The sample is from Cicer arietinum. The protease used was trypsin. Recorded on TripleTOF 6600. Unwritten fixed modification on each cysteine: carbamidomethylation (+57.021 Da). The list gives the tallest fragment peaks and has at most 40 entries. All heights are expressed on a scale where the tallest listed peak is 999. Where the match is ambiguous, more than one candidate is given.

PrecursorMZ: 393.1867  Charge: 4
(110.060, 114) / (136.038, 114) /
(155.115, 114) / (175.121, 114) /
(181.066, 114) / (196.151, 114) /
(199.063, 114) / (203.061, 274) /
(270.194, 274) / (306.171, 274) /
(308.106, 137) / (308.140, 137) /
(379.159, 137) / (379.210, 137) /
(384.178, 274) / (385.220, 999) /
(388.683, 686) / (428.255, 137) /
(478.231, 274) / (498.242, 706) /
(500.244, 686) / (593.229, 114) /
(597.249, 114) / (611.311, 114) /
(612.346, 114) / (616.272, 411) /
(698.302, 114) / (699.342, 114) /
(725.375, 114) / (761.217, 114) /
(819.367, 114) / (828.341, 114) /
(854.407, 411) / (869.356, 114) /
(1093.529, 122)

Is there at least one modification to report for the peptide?
No, none.

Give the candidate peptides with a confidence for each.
{"RLDDDTENLAHDR": "99%"}

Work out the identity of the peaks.
  175.121 y1
  270.194 b2
  306.171 y5(2+)
  308.140 b5(2+)
  385.220 b3
  388.683 precursor-H2O(4+)
  478.231 y8(2+)
  498.242 y4
  500.244 b4
  698.302 b12(2+)
  725.375 y6
  828.341 b7-NH3
  854.407 y7